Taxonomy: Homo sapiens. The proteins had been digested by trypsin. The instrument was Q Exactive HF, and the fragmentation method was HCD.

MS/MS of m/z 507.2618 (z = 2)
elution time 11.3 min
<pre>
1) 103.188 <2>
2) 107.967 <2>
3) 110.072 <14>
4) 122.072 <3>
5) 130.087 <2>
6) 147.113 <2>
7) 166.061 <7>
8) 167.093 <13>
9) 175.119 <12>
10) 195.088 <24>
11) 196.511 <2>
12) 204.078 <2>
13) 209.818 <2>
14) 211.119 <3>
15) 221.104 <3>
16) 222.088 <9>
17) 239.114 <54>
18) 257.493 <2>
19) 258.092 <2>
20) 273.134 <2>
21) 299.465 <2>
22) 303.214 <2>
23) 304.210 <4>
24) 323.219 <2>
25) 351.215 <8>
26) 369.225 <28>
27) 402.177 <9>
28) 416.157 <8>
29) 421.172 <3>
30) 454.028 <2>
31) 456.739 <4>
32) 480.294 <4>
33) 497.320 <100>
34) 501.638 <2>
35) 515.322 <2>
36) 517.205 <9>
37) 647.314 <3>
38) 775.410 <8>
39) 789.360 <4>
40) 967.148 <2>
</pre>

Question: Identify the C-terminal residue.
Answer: Lysine, symbol K.

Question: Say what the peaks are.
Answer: 147.113 y1+ +K; 303.214 y2+ +R; 497.320 y4+ +PP; 775.410 y6+ +YD; 456.739 y7++ +H; 239.114 b2+ +TH; 402.177 b3+ +Y; 517.205 b4+ +D; 130.087 y1-NH3+; 480.294 y4-NH3+; 221.104 b2-H2O+; 211.119 a2+; 351.215 int PPR; 416.157 int HYD; 110.072 immonium H

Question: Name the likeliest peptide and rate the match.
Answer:
- THYDPPRK (prob. 0.99)

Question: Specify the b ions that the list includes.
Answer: b2, b3 and b4.

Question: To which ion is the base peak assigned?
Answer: Assignment for m/z 497.320: y4+, i.e. the last 4 residues (PPRK), charge 1+.

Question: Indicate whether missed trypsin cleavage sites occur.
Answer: 1: after R7.